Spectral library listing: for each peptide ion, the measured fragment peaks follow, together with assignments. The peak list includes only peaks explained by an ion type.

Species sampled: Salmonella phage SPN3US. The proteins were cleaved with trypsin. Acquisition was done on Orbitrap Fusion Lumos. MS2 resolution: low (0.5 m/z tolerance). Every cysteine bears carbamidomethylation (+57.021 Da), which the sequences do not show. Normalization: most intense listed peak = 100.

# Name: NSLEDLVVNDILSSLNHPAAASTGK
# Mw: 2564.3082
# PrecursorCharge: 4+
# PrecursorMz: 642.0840
m/z	Height	annotation
129.2	7	y1-18
202.2	11	b2
204.2	9	y2
298.2	6	b3-17
315.2	13	b3
392.3	8	y4
444.2	6	b4
477.4	9	y10(2+)
534.4	7	y6
559.3	11	b5
577.5	24	y12(2+)
620.8	55	y13(2+)
644.3	6	a6
654.3	9	b6-18 or b12-18(2+)
672.3	17	b6
677.5	100	y14(2+)
702.3	40	y8
703.3	11	y8 iso1
733.8	13	y15(2+)
753.4	7	b7-18
754.3	12	b7-17
771.3	19	b7
772.3	8	b7 iso1
791.5	18	y16(2+)
839.5	17	y9
848.4	12	y17(2+)
870.4	8	b8
953.4	9	y10
1099.5	6	b10
ID confidence: 99%

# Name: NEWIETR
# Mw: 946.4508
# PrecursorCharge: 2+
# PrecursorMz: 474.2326
m/z	Height	annotation
159.2	34	immonium W
175.3	82	y1
216.2	43	a2
226.2	22	b2-18
244.2	32	b2
258.2	14	y2-18
276.2	63	y2
405.3	48	y3
430.2	20	b3
465.5	14	precursor-18(2+)
518.3	83	y4
704.3	100	y5
ID confidence: 99%

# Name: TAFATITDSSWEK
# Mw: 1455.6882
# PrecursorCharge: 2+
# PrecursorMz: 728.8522
m/z	Height	annotation
120.1	89	immonium F
129.1	19	y1-18
145.2	49	a2
147.1	20	y1
159.2	19	immonium W
173.2	66	b2
258.2	15	y2-18
276.1	13	y2
302.2	27	b3-18
320.2	72	b3
373.2	13	b4-18
391.2	16	b4
462.3	19	y3
474.3	26	b5-18
549.3	19	y4
587.4	14	b6-18
636.3	30	y5
719.8	16	precursor-18(2+)
751.4	26	y6
852.4	100	y7
853.3	13	y7 iso1
965.5	47	y8
1066.5	63	y9
1137.6	39	y10
1284.6	12	y11
ID confidence: 99%

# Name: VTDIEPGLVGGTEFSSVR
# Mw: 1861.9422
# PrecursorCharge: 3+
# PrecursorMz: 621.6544
m/z	Height	annotation
120.2	23	immonium F
157.1	22	y1-18
173.1	25	a2
175.2	34	y1
201.2	41	b2
298.2	23	b3-18 or y5(2+)
316.1	21	b3
361.2	18	y3
429.3	12	b4
448.2	36	y4
558.3	17	b5
595.3	61	y5
712.3	21	b7
724.3	27	y6
825.3	40	y7 or b8
882.4	29	y8
939.4	100	y9
940.4	18	y9 iso1
1038.4	17	y10 or b11
ID confidence: 99%

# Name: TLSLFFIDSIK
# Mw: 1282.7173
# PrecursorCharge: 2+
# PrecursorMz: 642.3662
m/z	Height	annotation
120.2	11	immonium F
147.1	8	y1
187.2	100	a2
215.1	32	b2
242.2	6	y2-18
284.2	19	b3-18
302.2	15	b3
329.3	5	y3-18
347.2	12	y3
397.3	10	b4-18
462.2	10	y4
575.3	10	y5
633.3	6	precursor-18(2+)
722.4	21	y6
869.5	32	y7
982.6	10	y8
1069.6	45	y9
ID confidence: 99%

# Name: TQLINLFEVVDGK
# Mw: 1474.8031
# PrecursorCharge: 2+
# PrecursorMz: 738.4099
m/z	Height	annotation
129.1	11	y1-18
147.1	6	y1
186.1	14	y2-18
204.2	17	y2
212.2	8	b2-18
230.1	100	b2
301.2	11	y3-18
319.2	21	y3
326.2	8	b3-17
343.2	51	b3
397.2	6	y7(2+)
418.2	19	y4
428.3	6	a4
456.2	6	b4
517.3	16	y5
553.2	7	b5-17
570.3	5	b5
646.3	14	y6
793.2	43	y7
906.5	12	y8
1020.4	35	y9
1133.5	22	y10
1246.6	17	y11
ID confidence: 99%